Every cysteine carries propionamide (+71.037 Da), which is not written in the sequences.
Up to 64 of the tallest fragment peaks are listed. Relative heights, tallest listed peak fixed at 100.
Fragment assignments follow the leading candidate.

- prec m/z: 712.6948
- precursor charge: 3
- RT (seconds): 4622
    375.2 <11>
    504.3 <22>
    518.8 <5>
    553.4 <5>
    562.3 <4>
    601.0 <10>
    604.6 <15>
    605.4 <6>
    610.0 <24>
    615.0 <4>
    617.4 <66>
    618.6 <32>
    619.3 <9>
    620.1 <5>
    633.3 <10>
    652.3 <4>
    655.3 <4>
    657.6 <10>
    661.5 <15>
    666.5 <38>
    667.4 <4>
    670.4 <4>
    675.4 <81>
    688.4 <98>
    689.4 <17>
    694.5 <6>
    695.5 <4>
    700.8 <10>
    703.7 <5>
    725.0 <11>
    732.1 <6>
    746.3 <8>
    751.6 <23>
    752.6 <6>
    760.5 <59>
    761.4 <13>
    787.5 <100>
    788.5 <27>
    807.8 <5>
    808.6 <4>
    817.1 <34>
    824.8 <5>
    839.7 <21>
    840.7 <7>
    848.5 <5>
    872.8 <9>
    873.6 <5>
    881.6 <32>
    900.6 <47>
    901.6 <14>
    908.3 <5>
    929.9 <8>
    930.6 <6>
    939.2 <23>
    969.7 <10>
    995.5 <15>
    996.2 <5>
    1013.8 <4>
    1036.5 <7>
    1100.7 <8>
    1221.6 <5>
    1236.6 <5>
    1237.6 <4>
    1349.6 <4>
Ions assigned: 504.3 y4, 617.4 y5 +I, 688.4 y6 +A, 787.5 y7 +V, 900.6 y8 +L, 1100.7 y10 +SL, 615.0 y11++ +Q, 633.3 b6, 908.3 b8 +KF, 1036.5 b9 +Q, 518.8 b9++, 562.3 b10++ +S, 1236.6 b11 +L, 618.6 b11++, 1349.6 b12 +L, 675.4 b12++, 725.0 b13++ +V, 760.5 b14++ +A, 995.5 b18++, 670.4 y6-H2O, 553.4 b10-H2O++, 610.0 b11-H2O++, 666.5 b12-H2O++, 751.6 b14-H2O++, 375.2 b4 or y3, 817.1 y14++ or b15++, 881.6 y15++ or b16++, 929.9 b17-H2O++ or y16-H2O++, 939.2 y16++ or b17++, 689.4 y6 13C, 788.5 y7 13C, 901.6 y8 13C, 1237.6 b11 13C
Proposed peptide: GN(deam)SDEEKFQSLLVAIEDLK
Assignment confidence: fairly high
Modifications: deamidation on N2
Formula: C93H150N22O35
Precursor mass error: -0.4 ppm
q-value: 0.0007
Protein match: Aldehyde-alcohol dehydrogenase (adhE1, Q184F6)
Residues: 790-808
Order not fixed by the main ion series: G1-E6, K7-F8, E16-L18

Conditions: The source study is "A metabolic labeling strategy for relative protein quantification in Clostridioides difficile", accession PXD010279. Sample source (organism): Clostridioides difficile 630. The digest was prepared with trypsin. MS2 spectra: CID, acquired on LTQ Orbitrap Velos. The fragment scans are low resolution (about ±0.5 m/z).